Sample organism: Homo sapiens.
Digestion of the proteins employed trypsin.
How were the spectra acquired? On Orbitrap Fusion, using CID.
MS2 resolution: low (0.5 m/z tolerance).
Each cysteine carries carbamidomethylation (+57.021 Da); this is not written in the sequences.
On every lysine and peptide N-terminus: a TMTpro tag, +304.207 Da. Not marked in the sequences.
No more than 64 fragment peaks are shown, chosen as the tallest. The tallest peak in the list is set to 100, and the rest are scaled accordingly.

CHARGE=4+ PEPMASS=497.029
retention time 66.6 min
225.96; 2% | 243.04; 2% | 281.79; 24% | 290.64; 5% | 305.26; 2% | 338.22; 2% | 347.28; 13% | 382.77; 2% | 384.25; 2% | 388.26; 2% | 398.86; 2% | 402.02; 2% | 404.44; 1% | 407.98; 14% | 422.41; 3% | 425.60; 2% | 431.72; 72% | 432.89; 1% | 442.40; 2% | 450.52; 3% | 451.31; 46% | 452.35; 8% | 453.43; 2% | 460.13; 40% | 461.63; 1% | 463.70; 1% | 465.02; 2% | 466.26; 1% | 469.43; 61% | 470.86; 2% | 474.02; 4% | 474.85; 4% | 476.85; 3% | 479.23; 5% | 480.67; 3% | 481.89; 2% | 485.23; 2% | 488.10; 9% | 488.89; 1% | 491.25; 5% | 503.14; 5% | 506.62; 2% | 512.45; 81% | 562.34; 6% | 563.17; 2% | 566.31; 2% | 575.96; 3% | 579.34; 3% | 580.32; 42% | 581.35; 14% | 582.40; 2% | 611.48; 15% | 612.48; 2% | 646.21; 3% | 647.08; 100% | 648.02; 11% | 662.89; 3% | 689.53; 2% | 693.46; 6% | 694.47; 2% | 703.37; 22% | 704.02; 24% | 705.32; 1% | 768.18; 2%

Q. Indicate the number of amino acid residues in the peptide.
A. Peptide length = 11 residues.

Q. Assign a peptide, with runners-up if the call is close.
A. NFEEFLHAIEK
Posterior probability: 99%

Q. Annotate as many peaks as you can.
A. [(347.28, "y3++"), (451.31, "y1+"), (452.35, "y1+ isotope"), (562.34, "y2-H2O+"), (563.17, "y2-H2O+ isotope"), (580.32, "y2+"), (611.48, "b7++"), (647.08, "b8++"), (693.46, "y3+"), (694.47, "y3+ isotope"), (703.37, "b9++")]

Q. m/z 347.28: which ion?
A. m/z 347.28 is identified as y3++, representing the last 3 residues (IEK), charge 2+.